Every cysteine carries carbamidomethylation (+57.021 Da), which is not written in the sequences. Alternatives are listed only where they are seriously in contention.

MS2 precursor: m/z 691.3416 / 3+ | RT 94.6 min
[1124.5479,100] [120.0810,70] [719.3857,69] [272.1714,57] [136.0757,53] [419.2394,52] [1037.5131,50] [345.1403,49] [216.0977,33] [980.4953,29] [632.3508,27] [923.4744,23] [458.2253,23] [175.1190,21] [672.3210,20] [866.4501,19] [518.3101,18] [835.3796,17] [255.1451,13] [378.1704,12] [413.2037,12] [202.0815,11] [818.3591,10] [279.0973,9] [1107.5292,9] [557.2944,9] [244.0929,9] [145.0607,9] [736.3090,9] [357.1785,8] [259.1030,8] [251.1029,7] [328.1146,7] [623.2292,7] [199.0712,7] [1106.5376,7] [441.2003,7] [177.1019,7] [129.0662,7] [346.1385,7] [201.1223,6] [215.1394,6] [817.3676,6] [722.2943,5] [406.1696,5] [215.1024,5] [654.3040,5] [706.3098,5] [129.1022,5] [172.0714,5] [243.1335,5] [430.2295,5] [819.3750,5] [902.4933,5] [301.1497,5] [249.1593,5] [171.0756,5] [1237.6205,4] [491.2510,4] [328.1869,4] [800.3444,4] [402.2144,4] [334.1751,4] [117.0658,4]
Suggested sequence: TNEIVDYISGGGFSNVFPR
Probability correct: 99%
Theoretical neutral mass: 2071.0011 Da; Precursor error: +0.9 ppm; Bonds covered: 17 of 18; Protein: Tripeptidyl-peptidase 1 (TPP1, O14773); Observed mass: 2071.003 Da
Peak identities: 175.1190 (y1), 272.1714 (y2), 419.2394 (y3), 518.3101 (y4), 632.3508 (y5), 719.3857 (y6), 866.4501 (y7), 923.4744 (y8), 980.4953 (y9), 1037.5131 (y10), 1124.5479 (y11), 1237.6205 (y12), 216.0977 (b2), 345.1403 (b3), 458.2253 (b4), 557.2944 (b5), 672.3210 (b6), 835.3796 (b7), 255.1451 (y2-17), 402.2144 (y3-17), 1106.5376 (y11-18), 1107.5292 (y11-17), 199.0712 (b2-17), 328.1146 (b3-17), 441.2003 (b4-17), 654.3040 (b6-18), 817.3676 (b7-18), 818.3591 (b7-17), 430.2295 (a4), 117.0658 (internal SG-28), 145.0607 (internal SG), 172.0714 (internal GGG), 201.1223 (internal IS), 202.0815 (internal SN), 215.1024 (internal VD), 215.1394 (internal EI-28), 243.1335 (internal EI), 244.0929 (internal NE), 251.1029 (internal DY-28), 259.1030 (internal SGGG), 279.0973 (internal DY), 301.1497 (internal SNV), 328.1869 (internal IVD), 357.1785 (internal NEI), 406.1696 (internal GFSN), 491.2510 (internal IVDY), 120.0810 (immonium F), 136.0757 (immonium Y)

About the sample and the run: Biological source: Homo sapiens. Recorded for this sample: material: liver tissue; method: LC-MS/MS, Q Exactive HF. The experiment used HCD for fragmentation.